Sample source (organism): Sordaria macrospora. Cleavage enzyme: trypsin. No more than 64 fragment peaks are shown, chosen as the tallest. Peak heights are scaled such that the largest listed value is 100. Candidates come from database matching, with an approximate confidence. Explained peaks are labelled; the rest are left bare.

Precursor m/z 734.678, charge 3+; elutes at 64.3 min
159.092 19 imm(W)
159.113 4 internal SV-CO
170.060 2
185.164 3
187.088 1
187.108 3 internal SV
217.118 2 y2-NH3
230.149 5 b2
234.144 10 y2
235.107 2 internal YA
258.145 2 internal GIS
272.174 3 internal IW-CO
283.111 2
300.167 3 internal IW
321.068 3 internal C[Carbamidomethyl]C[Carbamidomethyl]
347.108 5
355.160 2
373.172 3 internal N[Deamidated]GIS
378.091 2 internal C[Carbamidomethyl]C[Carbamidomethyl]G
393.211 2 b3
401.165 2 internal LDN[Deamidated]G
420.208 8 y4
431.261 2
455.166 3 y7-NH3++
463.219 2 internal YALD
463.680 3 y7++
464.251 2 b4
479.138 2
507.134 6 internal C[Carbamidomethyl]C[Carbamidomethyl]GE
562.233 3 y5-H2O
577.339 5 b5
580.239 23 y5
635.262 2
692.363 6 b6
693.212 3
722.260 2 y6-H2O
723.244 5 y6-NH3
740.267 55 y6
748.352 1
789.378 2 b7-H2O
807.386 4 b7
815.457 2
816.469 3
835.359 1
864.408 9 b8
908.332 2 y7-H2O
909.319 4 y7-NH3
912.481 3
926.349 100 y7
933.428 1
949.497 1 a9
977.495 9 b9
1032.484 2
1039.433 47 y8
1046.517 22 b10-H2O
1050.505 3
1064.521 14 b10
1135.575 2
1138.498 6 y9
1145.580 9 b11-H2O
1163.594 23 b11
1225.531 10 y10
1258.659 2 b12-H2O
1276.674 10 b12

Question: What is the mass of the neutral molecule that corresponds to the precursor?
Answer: 2201.012 Da, which is the difference m/z − 1.00728 multiplied by 3.

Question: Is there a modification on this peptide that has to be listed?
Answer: Yes, specifically deamidation on N7, carbamidomethylation on C14 and carbamidomethylation on C15.

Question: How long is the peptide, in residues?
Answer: Residue count: 19.

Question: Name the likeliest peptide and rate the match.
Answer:
* TKYALDN[Deamidated]GISVIWC[Carbamidomethyl]C[Carbamidomethyl]GESK (99%)

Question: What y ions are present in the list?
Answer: y2, y4, y5, y6, y7, y8, y9 and y10.

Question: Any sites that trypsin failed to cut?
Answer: The chain stayed uncut after K2, which makes 1.

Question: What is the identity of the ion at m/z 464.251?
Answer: At m/z 464.251: b4, corresponding to the first 4 residues (TKYA), charge 1+.

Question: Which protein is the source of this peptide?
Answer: Triosephosphate isomerase (SMACR_02004, A0A8S8ZJU5), residues 113 to 131.